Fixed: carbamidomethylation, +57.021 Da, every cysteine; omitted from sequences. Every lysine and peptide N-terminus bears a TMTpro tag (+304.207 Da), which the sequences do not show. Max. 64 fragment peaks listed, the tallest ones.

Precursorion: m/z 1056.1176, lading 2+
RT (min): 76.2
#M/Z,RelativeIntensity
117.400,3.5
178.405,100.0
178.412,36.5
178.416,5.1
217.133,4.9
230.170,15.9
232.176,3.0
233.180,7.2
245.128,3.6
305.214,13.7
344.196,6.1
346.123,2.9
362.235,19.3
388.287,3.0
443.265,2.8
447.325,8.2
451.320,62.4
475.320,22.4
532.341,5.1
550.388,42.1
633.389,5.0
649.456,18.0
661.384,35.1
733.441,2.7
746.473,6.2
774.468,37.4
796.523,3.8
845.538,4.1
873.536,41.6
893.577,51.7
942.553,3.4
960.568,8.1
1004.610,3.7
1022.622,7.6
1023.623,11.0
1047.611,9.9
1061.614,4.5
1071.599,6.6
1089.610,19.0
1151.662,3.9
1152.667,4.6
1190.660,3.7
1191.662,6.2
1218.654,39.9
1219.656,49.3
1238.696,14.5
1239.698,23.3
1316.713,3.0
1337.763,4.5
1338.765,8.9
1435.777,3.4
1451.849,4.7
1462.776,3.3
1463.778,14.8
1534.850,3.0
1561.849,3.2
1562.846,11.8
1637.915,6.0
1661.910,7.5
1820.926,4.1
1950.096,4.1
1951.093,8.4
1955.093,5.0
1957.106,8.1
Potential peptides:
  GIGELVSEEPFVVK (prob. 99%)
Modified residues: only the fixed ones
Elemental formula: C85[13C]14H161N17[15N]4O28
Theoretical neutral mass: 2110.2171 Da
Intensity explained: 65%
Cleavages seen: 13 of 13
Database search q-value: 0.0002
Protein's organism: Homo sapiens
Neutral mass: 2110.221 Da
Peak assignments:
217.13	internal-PF-28
245.13	internal-PF
305.21	tag ion
344.20	internal-PFV
346.12	internal-SEE
362.24	b1
443.27	internal-PFVV
447.33	a2
451.32	y1
475.32	b2
532.34	b3
550.39	y2
633.39	a4
649.46	y3
661.38	b4
746.47	a5
774.47	b5
796.52	y4
845.54	a6
873.54	b6
893.58	y5
942.55	b7-18
960.57	b7
1004.61	y6-18
1022.62	y6
1047.61	p-17^2+
1061.61	a8
1071.60	b8-18
1089.61	b8
1151.66	y7
1152.67	y7 isotope
1190.66	a9
1218.65	b9
1219.66	b9 isotope
1238.70	y8
1337.76	y9
1462.78	b11
1561.85	b12

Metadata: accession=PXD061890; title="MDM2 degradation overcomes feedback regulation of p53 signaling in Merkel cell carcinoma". Sample organism: Homo sapiens. Proteins were subjected to digestion with trypsin. MS instrument: Orbitrap Fusion Lumos | fragmentation: HCD.